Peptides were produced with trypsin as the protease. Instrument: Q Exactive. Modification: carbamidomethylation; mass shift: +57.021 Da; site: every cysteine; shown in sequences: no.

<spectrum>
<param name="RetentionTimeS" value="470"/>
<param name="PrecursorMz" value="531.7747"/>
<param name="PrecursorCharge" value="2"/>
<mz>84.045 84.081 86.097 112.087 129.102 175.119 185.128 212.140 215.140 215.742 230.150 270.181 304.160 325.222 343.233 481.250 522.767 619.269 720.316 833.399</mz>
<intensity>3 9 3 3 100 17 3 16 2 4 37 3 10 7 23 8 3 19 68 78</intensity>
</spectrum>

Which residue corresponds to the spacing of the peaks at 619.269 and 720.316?
Between the peaks lies a gap of 101.047, matching threonine (T), for which the residue mass is 101.048.

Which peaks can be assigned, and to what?
833.40 y7 | 720.32 y6 | 230.15 b2 | 343.23 b3 | 619.27 y5 | 175.12 y1 | 212.14 b2-H2O | 304.16 y2 | 84.08 imm. K-NH3 | 481.25 y8^2 | 325.22 b3-H2O | 84.05 imm. E-H2O | 522.77 prec-H2O^2 | 112.09 imm. R-NH3 | 86.10 imm. L/I | 215.14 IT internal

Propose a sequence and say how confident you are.
* TKITGEEER | 0.99

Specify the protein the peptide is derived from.
Lipoprotein (FRAAL1402, Q0RQW2), residues 219 to 227.

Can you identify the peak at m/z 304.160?
m/z 304.160 = y2; the last 2 residues (ER), charge 1+.